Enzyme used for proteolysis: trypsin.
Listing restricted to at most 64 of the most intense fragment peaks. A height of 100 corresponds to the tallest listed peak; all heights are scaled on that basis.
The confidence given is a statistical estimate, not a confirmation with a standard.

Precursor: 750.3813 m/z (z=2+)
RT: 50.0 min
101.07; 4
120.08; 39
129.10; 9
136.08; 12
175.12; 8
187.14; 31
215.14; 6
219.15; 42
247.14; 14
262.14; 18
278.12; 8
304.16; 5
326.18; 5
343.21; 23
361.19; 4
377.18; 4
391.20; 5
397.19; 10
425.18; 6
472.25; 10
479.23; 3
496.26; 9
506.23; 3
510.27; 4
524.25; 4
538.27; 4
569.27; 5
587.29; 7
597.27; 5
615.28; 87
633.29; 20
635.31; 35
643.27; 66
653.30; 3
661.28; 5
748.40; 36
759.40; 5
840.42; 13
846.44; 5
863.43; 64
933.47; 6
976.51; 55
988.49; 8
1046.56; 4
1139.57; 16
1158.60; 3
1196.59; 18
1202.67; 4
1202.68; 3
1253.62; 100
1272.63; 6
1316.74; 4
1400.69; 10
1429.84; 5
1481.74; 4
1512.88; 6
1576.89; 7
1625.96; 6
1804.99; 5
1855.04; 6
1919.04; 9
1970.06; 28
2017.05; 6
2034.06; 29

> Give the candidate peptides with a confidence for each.
#1 VFGGYLDIYEPAR: 99%

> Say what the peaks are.
175.12 -> y1, 343.21 -> y3, 472.25 -> y4, 635.31 -> y5, 748.40 -> y6, 863.43 -> y7, 976.51 -> y8, 1139.57 -> y9, 1196.59 -> y10, 1253.62 -> y11, 1400.69 -> y12, 247.14 -> b2, 304.16 -> b3, 361.19 -> b4, 524.25 -> b5, 326.18 -> y3-NH3, 219.15 -> a2, 496.26 -> a5, 391.20 -> int. GGYL, 425.18 -> int. FGGY, 120.08 -> imm F, 136.08 -> imm Y